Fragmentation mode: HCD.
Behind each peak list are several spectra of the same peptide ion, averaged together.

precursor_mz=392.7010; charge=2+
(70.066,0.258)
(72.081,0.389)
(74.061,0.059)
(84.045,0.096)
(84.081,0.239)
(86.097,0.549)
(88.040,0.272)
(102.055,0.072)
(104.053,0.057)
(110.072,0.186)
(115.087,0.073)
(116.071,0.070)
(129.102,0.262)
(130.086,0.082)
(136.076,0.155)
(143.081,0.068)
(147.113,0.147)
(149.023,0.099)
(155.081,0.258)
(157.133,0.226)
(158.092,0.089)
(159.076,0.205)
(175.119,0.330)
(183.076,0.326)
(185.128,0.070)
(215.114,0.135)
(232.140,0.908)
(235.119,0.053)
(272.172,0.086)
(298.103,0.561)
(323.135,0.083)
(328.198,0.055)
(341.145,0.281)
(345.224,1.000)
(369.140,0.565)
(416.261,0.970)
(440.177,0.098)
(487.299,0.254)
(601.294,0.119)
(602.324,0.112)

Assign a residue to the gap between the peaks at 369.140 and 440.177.
The spacing of 71.037 matches alanine (A), whose residue mass is 71.037.

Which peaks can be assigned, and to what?
  175.119 y1 +R
  232.140 y2 +G
  345.224 y3 +L
  416.261 y4 +A
  487.299 y5 +A
  602.324 y6 +D
  183.076 b2 +E[Glu->pyro-Glu]A
  298.103 b3 +D
  369.140 b4 +A
  440.177 b5 +A
  158.092 y1-NH3
  215.114 y2-NH3
  328.198 y3-NH3
  84.045 a1
  155.081 a2
  341.145 a4
  115.087 int(AA-CO)
  143.081 int(AA)
  157.133 int(AL-CO)
  185.128 int(AL)
  86.097 immonium L/I
  88.040 immonium D

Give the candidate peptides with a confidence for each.
  E[Glu->pyro-Glu]ADAALGR | firm, 99%

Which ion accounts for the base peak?
What appears at m/z 345.224 is y3, namely the last 3 residues (LGR), charge 1+.

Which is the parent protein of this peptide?
Serine hydroxymethyltransferase (glyA, P0A825), residues 332 to 339.